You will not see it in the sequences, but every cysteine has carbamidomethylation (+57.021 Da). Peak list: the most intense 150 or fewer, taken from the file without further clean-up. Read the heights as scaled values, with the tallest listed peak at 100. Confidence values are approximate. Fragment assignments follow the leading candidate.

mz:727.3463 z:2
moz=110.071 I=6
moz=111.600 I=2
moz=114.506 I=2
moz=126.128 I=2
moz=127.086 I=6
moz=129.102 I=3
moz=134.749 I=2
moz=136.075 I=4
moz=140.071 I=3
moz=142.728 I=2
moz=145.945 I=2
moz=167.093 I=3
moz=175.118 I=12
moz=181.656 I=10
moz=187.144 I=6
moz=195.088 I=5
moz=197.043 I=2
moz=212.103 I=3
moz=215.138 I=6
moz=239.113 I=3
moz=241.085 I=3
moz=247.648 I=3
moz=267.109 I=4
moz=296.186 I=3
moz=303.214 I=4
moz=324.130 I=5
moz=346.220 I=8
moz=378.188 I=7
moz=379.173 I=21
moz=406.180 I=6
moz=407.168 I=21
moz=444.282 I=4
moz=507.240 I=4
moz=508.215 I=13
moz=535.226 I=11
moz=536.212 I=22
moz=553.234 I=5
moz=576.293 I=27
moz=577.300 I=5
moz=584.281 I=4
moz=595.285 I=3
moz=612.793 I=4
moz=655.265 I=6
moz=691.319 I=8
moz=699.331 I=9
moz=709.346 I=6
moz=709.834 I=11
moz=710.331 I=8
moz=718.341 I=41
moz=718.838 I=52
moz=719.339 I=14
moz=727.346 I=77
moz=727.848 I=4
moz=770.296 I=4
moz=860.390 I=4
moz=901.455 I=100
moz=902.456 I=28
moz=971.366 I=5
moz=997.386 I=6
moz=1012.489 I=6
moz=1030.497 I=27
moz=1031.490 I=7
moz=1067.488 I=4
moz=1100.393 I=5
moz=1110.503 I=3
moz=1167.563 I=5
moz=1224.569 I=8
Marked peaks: 175.118 = y1+ +R, 576.293 = y5+, 691.319 = y6+ +D, 901.455 = y8+ +PI, 1030.497 = y9+ +E, 1167.563 = y10+ +H, 584.281 = y10++, 1224.569 = y11+ +G, 612.793 = y11++, 553.234 = b5+, 1012.489 = y9-H2O+, 507.240 = y9-NH3++, 212.103 = b2-H2O+, 406.180 = b4-H2O+, 407.168 = b4-NH3+, 535.226 = b5-H2O+, 536.212 = b5-NH3+, 860.390 = b8-H2O+, 718.341 = precursor-H2O++, 718.838 = precursor-NH3++, 727.346 = precursor++, 167.093 = int. GH-CO, 195.088 = int. GH, 239.113 = int. HE-CO, 267.109 = int. HE, 324.130 = int. GHE, 110.071 = H immonium, 577.300 = y5+ iso1, 719.339 = precursor-NH3++ iso1, 727.848 = precursor++ iso1, 902.456 = y8+ iso1
Matches:
- QTGHEPIDCGALR 0.99
Modified residues: only the fixed ones; Formula: C59H96N20O21S; Calculated mass: 1452.6780 Da; Precursor error: +0.1 ppm; Bond coverage: 7 of 12; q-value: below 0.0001; Protein's organism: Mycobacterium tuberculosis; Precursor neutral mass: 1452.678 Da; Residues whose order the peaks leave open: Q1-T2, P6-I7, C9-L12

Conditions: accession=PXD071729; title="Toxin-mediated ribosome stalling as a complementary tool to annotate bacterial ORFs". Material from Mycobacterium tuberculosis H37Rv was analysed. Digestion protease: trypsin. Acquired on Orbitrap Eclipse.